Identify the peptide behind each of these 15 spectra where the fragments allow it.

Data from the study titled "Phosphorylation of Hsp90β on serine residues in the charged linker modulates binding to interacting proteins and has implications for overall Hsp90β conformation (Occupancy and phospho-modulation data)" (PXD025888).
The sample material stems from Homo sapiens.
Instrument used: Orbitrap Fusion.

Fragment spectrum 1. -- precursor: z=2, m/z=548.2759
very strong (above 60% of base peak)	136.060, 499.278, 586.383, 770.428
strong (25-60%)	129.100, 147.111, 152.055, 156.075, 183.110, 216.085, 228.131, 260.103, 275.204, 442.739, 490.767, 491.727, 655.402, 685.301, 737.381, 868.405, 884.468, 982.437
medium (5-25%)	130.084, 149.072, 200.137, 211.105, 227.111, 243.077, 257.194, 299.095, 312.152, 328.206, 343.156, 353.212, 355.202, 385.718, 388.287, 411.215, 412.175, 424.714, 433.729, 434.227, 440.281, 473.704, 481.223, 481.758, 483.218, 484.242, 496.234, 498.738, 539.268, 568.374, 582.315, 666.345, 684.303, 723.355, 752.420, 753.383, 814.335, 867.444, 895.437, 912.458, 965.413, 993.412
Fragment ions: y7-H3PO4+ at 770.428 | parent-H3PO4++ at 499.278 | y5+ at 586.383 | y8-H3PO4+ at 884.468 | b2+ at 228.131 | y8-H3PO4++ at 442.739 | y7+ at 868.405 | y1-H2O+ at 129.100 | y1+ at 147.111 | y6-H3PO4+ at 655.402 | y2+ at 275.204 | y8+ at 982.437 | y8++ at 491.727 | b2-NH3+ at 211.105 | y6+ at 753.383 | y1-NH3+ at 130.084 | b4-H3PO4+ at 412.175 | y7-H3PO4++ at 385.718 | a2+ at 200.137 | y6-H3PO4++ at 328.206 | y3+ at 388.287 | b3+ at 343.156 | y5-H2O+ at 568.374 | y2-H2O+ at 257.194 | int PTLK at 440.281 | y8-NH3+ at 965.413 | b7-H3PO4+ at 723.355 | parent-H2O++ at 539.268 | y8-NH3++ at 483.218
Leading candidate: LNDS[Phospho]PTLKK
Assignment confidence: near certain
Also possible: none close
Share of listed intensity explained: 50% | Bonds covered: 7 of 8 | Protein match: Histone-lysine N-methyltransferase SETD2 (SETD2, Q9BYW2) | Location: 621-629 | Measured neutral mass: 1094.537 Da

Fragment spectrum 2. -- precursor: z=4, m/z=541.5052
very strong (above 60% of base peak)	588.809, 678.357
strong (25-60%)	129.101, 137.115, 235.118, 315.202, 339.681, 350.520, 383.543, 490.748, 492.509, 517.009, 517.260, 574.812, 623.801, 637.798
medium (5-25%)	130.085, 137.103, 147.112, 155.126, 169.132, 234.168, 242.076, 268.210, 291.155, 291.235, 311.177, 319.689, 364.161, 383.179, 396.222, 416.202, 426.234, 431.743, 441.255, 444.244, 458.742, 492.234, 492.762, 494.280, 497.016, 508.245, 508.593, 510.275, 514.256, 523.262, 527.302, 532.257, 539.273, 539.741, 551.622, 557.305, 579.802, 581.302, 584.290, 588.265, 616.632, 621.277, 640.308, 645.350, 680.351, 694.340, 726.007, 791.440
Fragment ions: y6+ at 678.357 | y6++ at 339.681 | parent-H3PO4++++ at 517.009 | parent-H3PO4++++ 13C at 517.260 | y3+ at 315.202 | b12-H3PO4++ at 637.798 | y1-H2O+ at 129.101 | y5+ at 581.302 | int PHE at 364.161 | y7+ at 791.440 | b6-H3PO4++ at 319.689 | y7++ at 396.222 | y4-H2O+ at 426.234 | b4+ at 441.255 | y5++ at 291.155 | y1+ at 147.112 | y1-NH3+ at 130.085 | b11-H3PO4++ at 588.265 | y4+ at 444.244 | b13-H3PO4++ at 694.340 | y9++ at 494.280 | y11-H3PO4++ at 557.305 | int PHEPA at 532.257 | b5-H3PO4+ at 510.275
Leading candidate: VRANS[Phospho]KSEGS[Phospho]PVLPHEPAK
Assignment confidence: likely
Also possible: VRANSKS[Phospho]EGS[Phospho]PVLPHEPAK - long shot; VRANS[Phospho]KS[Phospho]EGSPVLPHEPAK - long shot
Protein match: TRAF2 and NCK-interacting protein kinase (TNIK, Q9UKE5) | Location: 760-778 | Measured neutral mass: 2161.992 Da

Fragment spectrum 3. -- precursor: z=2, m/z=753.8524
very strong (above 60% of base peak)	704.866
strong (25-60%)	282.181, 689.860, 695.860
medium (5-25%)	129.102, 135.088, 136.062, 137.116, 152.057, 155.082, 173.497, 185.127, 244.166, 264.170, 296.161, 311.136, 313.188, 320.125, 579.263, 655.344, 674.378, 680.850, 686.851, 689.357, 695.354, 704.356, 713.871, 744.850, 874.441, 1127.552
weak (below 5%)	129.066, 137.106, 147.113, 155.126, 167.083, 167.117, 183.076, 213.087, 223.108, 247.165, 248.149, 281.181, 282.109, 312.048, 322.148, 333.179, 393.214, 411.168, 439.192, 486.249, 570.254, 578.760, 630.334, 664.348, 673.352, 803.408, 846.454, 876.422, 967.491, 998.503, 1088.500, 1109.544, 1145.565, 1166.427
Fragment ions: parent-H3PO4++ at 704.866 | y2+ at 282.181 | b12-H3PO4+ at 1127.552 | b2+ at 264.170 | y1+ at 185.127 | b9+ at 874.441 | parent-H2O++ at 744.850 | b3+ at 393.214 | y1-H2O+ at 167.117 | y12-H3PO4+ at 1145.565 | b8+ at 803.408 | a9+ at 846.454 | b10++ at 486.249
Leading candidate: R[Label:13C(6)15N(4)]PEGPGAQAPSS[Phospho]PR[Label:13C(6)15N(4)]
Assignment confidence: very likely
Also possible: none close
Share of listed intensity explained: 39% | Bonds covered: 7 of 13 | Protein match: Alpha-taxilin (TXLNA, P40222) | Location: 504-517 | Measured neutral mass: 1505.690 Da

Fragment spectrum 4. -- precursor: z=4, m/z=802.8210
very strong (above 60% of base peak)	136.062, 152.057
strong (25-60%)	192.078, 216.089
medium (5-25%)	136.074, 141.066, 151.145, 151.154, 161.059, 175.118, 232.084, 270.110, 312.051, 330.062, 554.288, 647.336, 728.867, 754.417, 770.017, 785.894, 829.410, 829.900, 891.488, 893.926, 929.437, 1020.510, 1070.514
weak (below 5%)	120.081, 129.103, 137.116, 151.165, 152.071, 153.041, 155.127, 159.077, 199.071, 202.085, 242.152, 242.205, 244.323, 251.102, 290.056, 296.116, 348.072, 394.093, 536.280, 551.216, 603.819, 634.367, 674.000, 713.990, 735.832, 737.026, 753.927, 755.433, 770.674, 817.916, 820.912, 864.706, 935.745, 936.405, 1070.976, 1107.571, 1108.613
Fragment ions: y6+ at 754.417 | b2-H2O+ at 141.066 | y11++ at 647.336 | y15++ at 893.926 | y14++ at 829.410 | y12++ at 728.867 | imm. Y at 136.074 | b3-H2O+ at 270.110 | y13++ at 785.894 | y1+ at 175.118 | y9++ at 554.288 | y7+ at 891.488 | y14++ 13C at 829.900 | y8+ at 1020.510 | y16++ at 929.437 | y9+ at 1107.571 | y6+ 13C at 755.433 | y14-NH3++ at 820.912 | y10++ at 603.819 | b2+ at 159.077
Leading candidate: GTEPS[Phospho]TDGETS[Phospho]EAESNYSVSEHHDTILR
Assignment confidence: long shot
Also possible: GTEPS[Phospho]TDGET[Phospho]SEAESNYSVSEHHDTILR - long shot; GTEPS[Phospho]T[Phospho]DGETSEAESNYSVSEHHDTILR - long shot; GTEPST[Phospho]DGETS[Phospho]EAESNYSVSEHHDTILR - long shot
Measured neutral mass: 3207.255 Da

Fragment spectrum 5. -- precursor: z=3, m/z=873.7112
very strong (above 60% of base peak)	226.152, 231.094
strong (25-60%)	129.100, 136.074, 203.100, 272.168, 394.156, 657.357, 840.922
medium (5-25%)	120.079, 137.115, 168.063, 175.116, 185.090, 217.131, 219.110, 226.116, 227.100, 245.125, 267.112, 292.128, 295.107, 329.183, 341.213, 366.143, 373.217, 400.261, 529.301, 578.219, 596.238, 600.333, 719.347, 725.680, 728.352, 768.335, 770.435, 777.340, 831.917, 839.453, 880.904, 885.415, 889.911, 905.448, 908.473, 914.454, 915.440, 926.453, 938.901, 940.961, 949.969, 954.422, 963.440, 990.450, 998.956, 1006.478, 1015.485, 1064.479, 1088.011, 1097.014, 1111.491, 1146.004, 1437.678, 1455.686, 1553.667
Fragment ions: b2+ at 231.094 | int PK at 226.152 | b3+ at 394.156 | a2+ at 203.100 | y6+ at 657.357 | imm. Y at 136.074 | y2+ at 272.168 | y16-H3PO4++ at 889.911 | y3+ at 400.261 | y14-H3PO4++ at 777.340 | int YM-CO at 267.112 | imm. F at 120.079 | int YMA at 366.143 | y19-H3PO4++ at 1064.479 | int YM at 295.107 | y18-H3PO4++ at 998.956 | b5-H2O+ at 578.219 | y14-H3PO4+ at 1553.667 | y17-H3PO4++ at 963.440 | y7+ at 770.435 | int FPK at 373.217 | y5+ at 600.333 | y1+ at 175.116 | y4+ at 529.301 | int AF at 219.110 | y16++ at 938.901 | y6++ at 329.183 | int FP at 245.125 | y10+ at 1111.491 | int FP-CO at 217.131
Leading candidate: TEYMAFPKPFES[Phospho]SSS[Phospho]IGAEKPR
Assignment confidence: toss-up
Also possible: TEYMAFPKPFES[Phospho]SS[Phospho]SIGAEKPR - long shot; TEYMAFPKPFESSS[Phospho]S[Phospho]IGAEKPR - long shot; TEYMAFPKPFESS[Phospho]SS[Phospho]IGAEKPR - long shot
Protein match: Pericentriolar material 1 protein (PCM1, Q15154) | Location: 1174-1195 | Measured neutral mass: 2618.112 Da

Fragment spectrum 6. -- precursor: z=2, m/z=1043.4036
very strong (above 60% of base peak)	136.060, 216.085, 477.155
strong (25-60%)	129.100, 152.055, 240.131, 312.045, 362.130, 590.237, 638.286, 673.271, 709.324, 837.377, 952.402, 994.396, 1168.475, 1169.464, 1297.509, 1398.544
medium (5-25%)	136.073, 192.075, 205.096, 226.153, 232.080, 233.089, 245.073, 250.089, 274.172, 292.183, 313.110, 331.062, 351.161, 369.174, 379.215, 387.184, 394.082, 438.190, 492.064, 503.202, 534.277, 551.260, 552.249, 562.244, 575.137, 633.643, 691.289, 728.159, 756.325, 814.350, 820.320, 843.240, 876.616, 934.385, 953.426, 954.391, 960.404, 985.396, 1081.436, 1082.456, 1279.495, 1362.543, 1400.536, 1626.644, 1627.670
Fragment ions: b4-H3PO4+ at 477.155 | y12+ at 1168.475 | b3-H3PO4+ at 362.130 | y9+ at 837.377 | y14+ at 1398.544 | y6+ at 638.286 | parent-H3PO4++ at 994.396 | y7+ at 709.324 | y13+ at 1297.509 | y10+ at 952.402 | b5-H3PO4+ at 590.237 | y12+ 13C at 1169.464 | y3+ at 379.215 | y5+ at 551.260 | b6-H3PO4+ at 691.289 | y11+ at 1081.436 | b12-H3PO4+ at 1279.495 | y11+ 13C at 1082.456 | b2-H3PO4+ at 233.089 | y10-H2O+ at 934.385 | int ED at 245.073 | b7-H3PO4+ at 820.320 | imm. Y at 136.073 | b2+ at 331.062 | y16+ at 1626.644 | y2+ at 292.183 | y16+ 13C at 1627.670 | y15++ at 756.325 | b4+ at 575.137 | y2-H2O+ at 274.172
Leading candidate: S[Phospho]YEDLTESEDGAASGDSHK[Label:13C(6)15N(2)]
Assignment confidence: near certain
Also possible: none close
Share of listed intensity explained: 54% | Bonds covered: 14 of 18 | Protein match: Vacuolar fusion protein MON1 homolog A (MON1A, Q86VX9) | Location: 153-171 | Measured neutral mass: 2084.793 Da

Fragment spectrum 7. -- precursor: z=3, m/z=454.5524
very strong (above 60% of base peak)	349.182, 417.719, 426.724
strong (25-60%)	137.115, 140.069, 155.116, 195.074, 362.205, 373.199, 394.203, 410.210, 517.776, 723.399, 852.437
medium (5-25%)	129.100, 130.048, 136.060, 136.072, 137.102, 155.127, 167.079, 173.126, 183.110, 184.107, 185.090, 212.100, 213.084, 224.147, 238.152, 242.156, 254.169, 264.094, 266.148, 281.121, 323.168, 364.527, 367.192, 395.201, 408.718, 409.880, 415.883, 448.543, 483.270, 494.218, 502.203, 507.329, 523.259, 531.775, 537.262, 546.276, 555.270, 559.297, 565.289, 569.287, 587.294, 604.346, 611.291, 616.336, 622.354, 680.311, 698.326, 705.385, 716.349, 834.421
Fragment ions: y7-H2O++ at 417.719 | y7++ at 426.724 | y6+ at 723.399 | y7+ at 852.437 | y9-H3PO4++ at 517.776 | y6++ at 362.205 | y1-H2O+ at 137.115 | parent-H2O+++ at 448.543 | y2+ at 242.156 | y4+ at 507.329 | y7-H2O+ at 834.421 | y4++ at 254.169 | y5+ at 622.354 | y6-H2O+ at 705.385 | y1+ at 155.127 | b2-H2O+ at 212.100 | b10-H3PO4++ at 555.270 | y5-H2O+ at 604.346 | y8++ at 483.270 | y2-H2O+ at 224.147 | b2-NH3+ at 213.084 | b8-H2O++ at 502.203
Leading candidate: QTS[Phospho]IETDR[Label:13C(6)15N(4)]VSK[Label:13C(6)15N(2)]
Assignment confidence: very likely
Also possible: none close
Share of listed intensity explained: 46% | Bonds covered: 7 of 10 | Protein match: Rab5 GDP/GTP exchange factor (RABGEF1, Q9UJ41) | Location: 130-140 | Measured neutral mass: 1360.635 Da

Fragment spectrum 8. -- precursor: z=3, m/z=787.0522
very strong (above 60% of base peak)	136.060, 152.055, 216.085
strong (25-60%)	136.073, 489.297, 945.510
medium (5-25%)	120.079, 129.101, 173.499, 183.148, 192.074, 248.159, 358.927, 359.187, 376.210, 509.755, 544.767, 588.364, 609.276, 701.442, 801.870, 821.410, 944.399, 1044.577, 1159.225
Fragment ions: none made
Leading candidate: no reliable match
Measured neutral mass: 2358.135 Da

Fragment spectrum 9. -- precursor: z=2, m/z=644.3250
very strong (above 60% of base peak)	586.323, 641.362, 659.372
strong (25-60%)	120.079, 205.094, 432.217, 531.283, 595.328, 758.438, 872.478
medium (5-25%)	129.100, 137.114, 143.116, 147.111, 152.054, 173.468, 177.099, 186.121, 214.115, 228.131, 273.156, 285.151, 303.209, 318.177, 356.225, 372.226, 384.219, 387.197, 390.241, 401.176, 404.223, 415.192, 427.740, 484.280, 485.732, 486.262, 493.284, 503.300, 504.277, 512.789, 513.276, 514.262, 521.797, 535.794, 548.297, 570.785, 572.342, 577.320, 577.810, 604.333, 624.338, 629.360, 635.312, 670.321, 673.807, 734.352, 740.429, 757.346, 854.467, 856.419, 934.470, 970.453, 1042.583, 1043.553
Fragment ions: y6-H3PO4+ at 659.372 | y8-H3PO4+ at 872.478 | parent-H3PO4++ at 595.328 | y7-H3PO4+ at 758.438 | b2+ at 205.094 | imm. F at 120.079 | b4+ at 432.217 | b5+ at 531.283 | int LN at 228.131 | y5-H3PO4+ at 572.342 | b3+ at 318.177 | y8+ at 970.453 | int NV-CO at 186.121 | y6+ at 757.346 | b5-H2O+ at 513.276 | y7+ at 856.419 | int GLN at 285.151 | int GLNV at 384.219 | y8++ at 485.732 | y5+ at 670.321 | b5-NH3+ at 514.262 | y1-H2O+ at 129.100 | b4-NH3+ at 415.192 | a2+ at 177.099 | y10-H3PO4+ at 1042.583 | int NV at 214.115 | y10++ at 570.785 | b10-H3PO4+ at 1043.553 | y10-H3PO4++ at 521.797 | parent-H2O++ at 635.312 | y2+ at 303.209 | y9-H3PO4++ at 493.284 | y3-H3PO4+ at 372.226 | y1+ at 147.111 | a4+ at 404.223
Leading candidate: FGLNVSSIS[Phospho]RK
Assignment confidence: toss-up
Also possible: FGLNVSS[Phospho]ISRK - toss-up
Protein match: SAP domain-containing ribonucleoprotein (SARNP, P82979) | Location: 157-167 | Measured neutral mass: 1286.635 Da

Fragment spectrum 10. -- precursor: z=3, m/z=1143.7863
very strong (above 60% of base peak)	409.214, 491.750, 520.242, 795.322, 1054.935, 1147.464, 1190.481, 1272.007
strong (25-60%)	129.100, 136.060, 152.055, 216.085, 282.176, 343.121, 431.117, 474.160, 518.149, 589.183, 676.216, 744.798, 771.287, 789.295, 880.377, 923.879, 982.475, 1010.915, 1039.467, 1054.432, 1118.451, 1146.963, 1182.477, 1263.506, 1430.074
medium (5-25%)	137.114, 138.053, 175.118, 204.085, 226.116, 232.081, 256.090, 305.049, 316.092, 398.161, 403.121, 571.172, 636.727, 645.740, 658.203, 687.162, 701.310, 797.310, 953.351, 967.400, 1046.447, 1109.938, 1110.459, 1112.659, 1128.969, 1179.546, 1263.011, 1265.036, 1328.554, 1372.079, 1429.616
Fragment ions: y23++ at 1190.481 | y24++ at 1272.007 | y20++ 13C at 1054.935 | y9++ at 520.242 | y14++ at 795.322 | y22++ 13C at 1147.464 | y3+ at 409.214 | y13++ at 744.798 | y9+ at 1039.467 | y20++ at 1054.432 | y22++ at 1146.963 | b6-H3PO4+ at 589.183 | b8-H3PO4+ at 789.295 | b7-H3PO4+ at 676.216 | b4-H3PO4+ at 343.121 | y19++ at 1010.915 | y24-NH3++ at 1263.506 | y16++ at 880.377 | b5-H3PO4+ at 474.160 | y17++ at 923.879 | y8+ at 982.475 | y21++ at 1118.451 | y18++ at 967.400 | y26++ at 1372.079 | b6+ at 687.162 | y25++ at 1328.554 | y24-H2O++ at 1263.011 | y27++ at 1429.616 | b3-H3PO4+ at 256.090 | y21-NH3++ at 1109.938 | y1+ at 175.118
Leading candidate: AS[Phospho]DSMDSLYSGQSSSSGITSC[Carbamidomethyl]SDGTSNRDSFR
Assignment confidence: toss-up
Also possible: ASDS[Phospho]MDSLYSGQSSSSGITSC[Carbamidomethyl]SDGTSNRDSFR - toss-up
Protein match: SAM domain-containing protein SAMSN-1 (SAMSN1, Q9NSI8) | Location: 122-153 | Measured neutral mass: 3428.337 Da

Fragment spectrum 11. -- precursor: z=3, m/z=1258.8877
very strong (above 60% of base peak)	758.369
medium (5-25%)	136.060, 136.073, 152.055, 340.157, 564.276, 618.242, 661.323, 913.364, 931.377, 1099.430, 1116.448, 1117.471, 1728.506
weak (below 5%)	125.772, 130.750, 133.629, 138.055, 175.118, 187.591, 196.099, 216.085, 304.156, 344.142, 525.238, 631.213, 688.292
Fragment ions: none made
Leading candidate: unknown
Measured neutral mass: 3773.641 Da

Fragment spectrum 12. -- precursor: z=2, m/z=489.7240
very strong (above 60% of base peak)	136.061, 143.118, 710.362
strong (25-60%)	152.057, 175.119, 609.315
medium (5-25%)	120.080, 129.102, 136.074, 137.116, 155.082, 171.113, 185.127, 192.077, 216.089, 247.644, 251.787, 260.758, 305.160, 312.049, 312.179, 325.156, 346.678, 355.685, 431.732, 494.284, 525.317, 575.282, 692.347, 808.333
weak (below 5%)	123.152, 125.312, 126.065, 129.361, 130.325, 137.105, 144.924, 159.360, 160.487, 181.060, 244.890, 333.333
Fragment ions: y6-H3PO4+ at 710.362 | a2+ at 143.118 | y5-H3PO4+ at 609.315 | y1+ at 175.119 | y6-H3PO4++ at 355.685 | b2+ at 171.113 | y2+ at 312.179 | y4-H3PO4++ at 247.644 | y6+ at 808.333 | y4-H3PO4+ at 494.284 | y5-H3PO4++ at 305.160
Leading candidate: GLTDS[Phospho]IHR
Assignment confidence: near certain
Also possible: none close
Share of listed intensity explained: 45% | Bonds covered: 3 of 7 | Protein match: Leukocyte surface antigen CD53 (CD53, P19397) | Location: 117-124 | Measured neutral mass: 977.433 Da

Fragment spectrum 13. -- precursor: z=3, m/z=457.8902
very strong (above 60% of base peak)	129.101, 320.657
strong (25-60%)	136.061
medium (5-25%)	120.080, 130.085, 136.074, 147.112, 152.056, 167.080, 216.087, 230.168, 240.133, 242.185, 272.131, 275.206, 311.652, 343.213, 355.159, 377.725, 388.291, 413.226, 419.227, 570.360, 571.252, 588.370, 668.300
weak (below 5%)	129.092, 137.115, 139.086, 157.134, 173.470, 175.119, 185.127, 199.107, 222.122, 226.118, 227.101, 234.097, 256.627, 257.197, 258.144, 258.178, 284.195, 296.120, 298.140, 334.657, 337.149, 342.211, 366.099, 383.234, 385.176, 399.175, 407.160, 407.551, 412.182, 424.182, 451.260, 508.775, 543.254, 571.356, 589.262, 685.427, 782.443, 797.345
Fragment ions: y1-H2O+ at 129.101 | y5+ at 588.370 | y5-H2O+ at 570.360 | y2+ at 275.206 | y1+ at 147.112 | imm. F at 120.080 | y1-NH3+ at 130.085 | b2-H2O+ at 240.133 | y3+ at 388.291 | y7-H3PO4++ at 377.725 | b3-H2O+ at 355.159 | y4++ at 230.168 | y6++ at 343.213 | int PEA at 298.140 | y9-H3PO4++ at 508.775 | y6+ at 685.427 | y8-H3PO4++ at 451.260 | y5-H2O+ 13C at 571.356 | y2-H2O+ at 257.197 | b5-H3PO4+ at 589.262 | b2+ at 258.144 | y2-NH3+ at 258.178
Leading candidate: EKDFS[Phospho]PEALKK
Assignment confidence: near certain
Also possible: none close
Share of listed intensity explained: 41% | Bonds covered: 7 of 10 | Protein match: Eukaryotic translation initiation factor 3 subunit H (EIF3H, O15372) | Location: 179-189 | Measured neutral mass: 1370.649 Da

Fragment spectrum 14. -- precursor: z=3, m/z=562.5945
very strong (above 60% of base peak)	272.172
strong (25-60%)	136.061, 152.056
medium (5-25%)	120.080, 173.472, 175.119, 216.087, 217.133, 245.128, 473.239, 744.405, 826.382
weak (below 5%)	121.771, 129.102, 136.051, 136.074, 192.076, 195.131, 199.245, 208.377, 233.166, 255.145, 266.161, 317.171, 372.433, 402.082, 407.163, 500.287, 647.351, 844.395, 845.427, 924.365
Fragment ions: y2+ at 272.172 | y6+ at 744.405 | imm. F at 120.080 | int PFID at 473.239 | int PF-CO at 217.133 | y1+ at 175.119 | int PF at 245.128 | y2-NH3+ at 255.145 | b8-H2O+ at 924.365 | b8-H3PO4+ at 844.395 | y4+ at 500.287 | b2+ at 266.161 | y5+ at 647.351
Leading candidate: HKSSSS[Phospho]FTPFIDPR
Assignment confidence: long shot
Also possible: HKS[Phospho]SSSFTPFIDPR - long shot; HKSSS[Phospho]SFTPFIDPR - long shot; HKSS[Phospho]SSFTPFIDPR - long shot
Protein match: Mitogen-activated protein kinase kinase kinase kinase 4 (MAP4K4, O95819) | Location: 850-863 | Measured neutral mass: 1684.762 Da

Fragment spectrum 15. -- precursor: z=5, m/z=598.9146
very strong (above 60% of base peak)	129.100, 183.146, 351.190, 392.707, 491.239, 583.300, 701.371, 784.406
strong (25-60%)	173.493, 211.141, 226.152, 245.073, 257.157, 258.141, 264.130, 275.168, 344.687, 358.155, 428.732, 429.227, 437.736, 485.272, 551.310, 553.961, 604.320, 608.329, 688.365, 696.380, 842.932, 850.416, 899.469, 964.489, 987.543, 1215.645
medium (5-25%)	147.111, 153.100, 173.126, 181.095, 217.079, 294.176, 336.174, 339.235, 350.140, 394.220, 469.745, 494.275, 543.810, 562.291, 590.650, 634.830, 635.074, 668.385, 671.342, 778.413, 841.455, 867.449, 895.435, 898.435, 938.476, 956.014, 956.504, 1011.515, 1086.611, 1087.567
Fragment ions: y6+ at 701.371 | y7-H3PO4+ at 784.406 | y4+ at 491.239 | y1-H2O+ at 129.100 | int PL-CO at 183.146 | y6++ at 351.190 | y7-H3PO4++ at 392.707 | int PKDEI at 583.300 | b6++ at 344.687 | b2+ at 226.152 | int PKDEIL at 696.380 | b11+ at 1215.645 | y5+ at 604.320 | b6+ at 688.365 | b16++ at 899.469 | y2+ at 275.168 | b11++ at 608.329 | y2-NH3+ at 258.141 | b5+ at 551.310 | b8++ at 437.736 | b8-H2O++ at 428.732 | int DEI at 358.155 | int PL at 211.141 | b9-H2O++ at 485.272 | b8-NH3++ at 429.227 | int DE at 245.073 | b15++ at 842.932 | b9+ at 987.543 | y2-H2O+ at 257.157 | b10++ at 543.810 | int SE at 217.079 | b9++ at 494.275 | b17++ 13C at 956.504 | b10+ at 1086.611 | b15+++ at 562.291 | b7++ at 394.220 | b3+ at 339.235 | b14++ at 778.413 | b17++ at 956.014 | b6-NH3++ at 336.174 | b6-NH3+ at 671.342 | int PDH at 350.140 | y1+ at 147.111
Leading candidate: KPLPDHVSIVEPKDEILPTT[Phospho]PISEQK
Assignment confidence: very likely
Also possible: none close
Share of listed intensity explained: 79% | Bonds covered: 18 of 25 | Protein match: Small ribosomal subunit protein uS3 (RPS3, P23396) | Location: 202-227 | Measured neutral mass: 2989.537 Da